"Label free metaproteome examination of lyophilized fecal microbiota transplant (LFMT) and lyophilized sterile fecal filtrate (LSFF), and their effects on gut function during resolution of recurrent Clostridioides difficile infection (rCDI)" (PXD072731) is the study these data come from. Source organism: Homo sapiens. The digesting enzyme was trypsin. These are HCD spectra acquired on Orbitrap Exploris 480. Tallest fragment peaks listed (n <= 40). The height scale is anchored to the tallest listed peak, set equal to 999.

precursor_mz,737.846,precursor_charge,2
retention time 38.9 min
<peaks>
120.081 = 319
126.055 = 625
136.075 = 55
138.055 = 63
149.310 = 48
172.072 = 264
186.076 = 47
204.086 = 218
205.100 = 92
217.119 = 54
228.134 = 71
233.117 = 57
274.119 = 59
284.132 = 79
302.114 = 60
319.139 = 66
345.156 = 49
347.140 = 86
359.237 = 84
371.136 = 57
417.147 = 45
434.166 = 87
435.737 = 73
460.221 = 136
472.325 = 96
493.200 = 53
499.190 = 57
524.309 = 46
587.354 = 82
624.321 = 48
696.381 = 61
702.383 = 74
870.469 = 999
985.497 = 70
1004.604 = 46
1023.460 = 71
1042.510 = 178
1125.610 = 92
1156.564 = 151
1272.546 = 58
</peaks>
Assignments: y3 +ALR = 359.237; y4 +L = 472.325; y5 +D = 587.354; y6 +D = 702.383; y8 +PA = 870.469; y8^2 = 435.737; y9 +D = 985.497; y10 +G = 1042.510; y11 +N = 1156.564; b2 +GN = 172.072; b3 +F = 319.139; b3-NH3 = 302.114; internal FNGD = 434.166; imm. F = 120.081
Peptide candidates:
1) GNFNGDPADDLALR [near certain, 99%]
Molecular formula: C62H95N19O23
Theoretical neutral mass: 1473.6848 Da
Share of listed intensity explained: 52%
Bonds covered: 9 of 13
From protein: IgGFc-binding protein (FCGBP, Q9Y6R7)
Location: 1004-1017
Observed mass: 1473.677 Da
Termini: one end was not made by the enzyme
Stretches of unproven order: G1-N2, P7-A8, A12-R14